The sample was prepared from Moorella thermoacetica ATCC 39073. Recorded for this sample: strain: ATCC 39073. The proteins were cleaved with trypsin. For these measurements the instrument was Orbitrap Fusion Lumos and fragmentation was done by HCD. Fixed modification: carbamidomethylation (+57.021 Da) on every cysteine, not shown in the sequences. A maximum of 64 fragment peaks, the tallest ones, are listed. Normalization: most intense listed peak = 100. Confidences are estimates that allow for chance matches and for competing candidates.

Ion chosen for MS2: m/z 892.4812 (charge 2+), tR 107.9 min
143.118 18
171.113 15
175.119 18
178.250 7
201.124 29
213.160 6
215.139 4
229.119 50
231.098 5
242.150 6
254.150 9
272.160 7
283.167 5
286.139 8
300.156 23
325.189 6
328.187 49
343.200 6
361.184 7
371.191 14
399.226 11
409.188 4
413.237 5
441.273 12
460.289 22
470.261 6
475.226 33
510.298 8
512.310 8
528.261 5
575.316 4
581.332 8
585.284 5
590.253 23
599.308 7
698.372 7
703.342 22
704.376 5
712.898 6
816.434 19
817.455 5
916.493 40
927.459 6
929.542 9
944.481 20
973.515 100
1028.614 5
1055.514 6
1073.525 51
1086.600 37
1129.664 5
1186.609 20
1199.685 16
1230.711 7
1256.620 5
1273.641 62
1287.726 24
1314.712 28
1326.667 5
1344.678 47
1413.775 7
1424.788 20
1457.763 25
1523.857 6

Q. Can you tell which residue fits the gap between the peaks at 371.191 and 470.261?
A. The two peaks differ by 99.070; this matches valine (V), residue mass 99.068.

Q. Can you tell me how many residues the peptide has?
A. Residue count: 17.

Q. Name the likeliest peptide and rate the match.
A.
- GLEAVDLLGPLMDAITR | 90%

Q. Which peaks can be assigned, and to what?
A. 973.515 y9 | 916.493 y8 | 1086.600 y10 | 1314.712 y12 | 300.156 b3 | 460.289 y4 | 175.119 y1 | 143.118 a2 | 1199.685 y11 | 171.113 b2 | 371.191 b4 | 399.226 internal-AVDL | 286.139 internal-AVD | 272.160 a3 | 698.372 b7 | 1413.775 y13 | 343.200 a4 | 470.261 b5 | 413.237 internal-LEAV | 585.284 b6 | 575.316 y5
Further peaks fit a co-eluting peptide: DLVLASIEQLLDNGER/2 at m/z 892.98, with 229.119 b2 | 328.187 b3 | 361.184 y3 | 441.273 b4 | 475.226 y4 | 512.310 b5 | 590.253 y5 | 703.342 y6 | 944.481 y8 | 1073.525 y9 | 1186.609 y10 | 1273.641 y11 | 1344.678 y12 | 1457.763 y13